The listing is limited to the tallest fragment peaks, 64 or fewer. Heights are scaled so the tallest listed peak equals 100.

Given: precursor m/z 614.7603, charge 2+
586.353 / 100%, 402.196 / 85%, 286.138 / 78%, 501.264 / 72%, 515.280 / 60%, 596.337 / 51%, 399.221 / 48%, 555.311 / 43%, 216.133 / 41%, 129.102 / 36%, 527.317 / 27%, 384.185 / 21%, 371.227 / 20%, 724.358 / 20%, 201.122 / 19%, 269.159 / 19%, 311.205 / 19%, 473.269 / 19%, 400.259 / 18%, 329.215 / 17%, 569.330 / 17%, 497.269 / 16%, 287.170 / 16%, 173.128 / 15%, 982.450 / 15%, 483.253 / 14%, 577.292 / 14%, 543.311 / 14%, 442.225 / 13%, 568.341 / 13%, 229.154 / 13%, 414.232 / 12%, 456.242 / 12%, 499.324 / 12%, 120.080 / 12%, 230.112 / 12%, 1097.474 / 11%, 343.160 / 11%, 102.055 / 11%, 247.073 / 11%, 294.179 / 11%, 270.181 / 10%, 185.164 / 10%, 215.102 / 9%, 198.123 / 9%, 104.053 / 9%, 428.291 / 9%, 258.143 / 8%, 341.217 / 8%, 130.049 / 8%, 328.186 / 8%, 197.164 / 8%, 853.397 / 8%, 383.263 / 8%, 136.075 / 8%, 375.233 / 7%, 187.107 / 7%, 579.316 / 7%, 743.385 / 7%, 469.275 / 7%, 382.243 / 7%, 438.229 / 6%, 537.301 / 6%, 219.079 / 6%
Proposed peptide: MDEEFSDSLR
P(correct): 90%
Mods: none
Molecular formula: C50H77N13O21S
Monoisotopic mass: 1227.5078 Da
Bonds covered: 6 of 9
Residues the ladder does not order: S6-D7, S8-R10
Peak annotations: y3 (375.23) | y5 (577.29) | y6 (724.36) | y7 (853.40) | y8 (982.45) | y9 (1097.47) | b2 (247.07) | a2 (219.08) | imm(E) (102.06) | imm(M) (104.05) | imm(F) (120.08)

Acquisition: The sample material stems from Blautia producta ATCC 27340 = DSM 2950. Enzyme: trypsin. Precursor fragmentation: HCD.